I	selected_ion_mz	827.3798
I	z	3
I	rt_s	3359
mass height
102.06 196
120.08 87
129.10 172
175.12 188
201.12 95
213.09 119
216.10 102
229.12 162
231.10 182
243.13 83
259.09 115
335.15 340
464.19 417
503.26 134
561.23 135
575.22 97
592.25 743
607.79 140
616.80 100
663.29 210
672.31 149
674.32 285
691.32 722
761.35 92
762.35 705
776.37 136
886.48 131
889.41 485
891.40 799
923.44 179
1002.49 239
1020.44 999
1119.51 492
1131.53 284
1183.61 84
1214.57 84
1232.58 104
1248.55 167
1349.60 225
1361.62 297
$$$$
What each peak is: imm. E (102.06); y1+ (175.12); internal LS (201.12); internal Q[+0.9840]T-H2O (213.09); internal SQ (216.10); internal DL (229.12); internal Q[+0.9840]T (231.10); internal LQ[+0.9840] (243.13); internal EE (259.09); y2+ (335.15); y3+ (464.19); b5+ (561.23); y4-NH3+ (575.22); y4+ (592.25); b11-H2O++ (607.79); b11++ (616.80); b12-H2O++ (672.31); b6+ (674.32); y5+ (691.32); b7+ (761.35); y6+ (762.35); b8+ (889.41); y7+ (891.40); b9+ (1002.49); y8+ (1020.44); y9+ (1119.51); b10+ (1131.53); b11-H2O+ (1214.57); b11+ (1232.58); y10+ (1248.55); y11+ (1349.60); b12+ (1361.62)
Peptide call: KMDADLSQLQ[+0.9840]TEVEEAVQEC[+57.0215]R (prob. 99%)
PTMs: deamidation on Q10 and carbamidomethylation on C20 | Formula: C100H166N28O41S2 | Precursor error: -1.2 ppm | Intensity explained: 89% | Bond coverage: 16 of 20 | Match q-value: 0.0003 | Measured neutral mass: 2479.118 Da

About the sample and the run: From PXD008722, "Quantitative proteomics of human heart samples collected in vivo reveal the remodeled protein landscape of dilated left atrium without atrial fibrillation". Species sampled: Homo sapiens. Conditions of this sample: material: right atrium biopsy; clinical group: mitral valve regurgitation; fraction: 2. The proteins underwent trypsin digestion. Acquisition details: instrument Q Exactive, fragmentation HCD.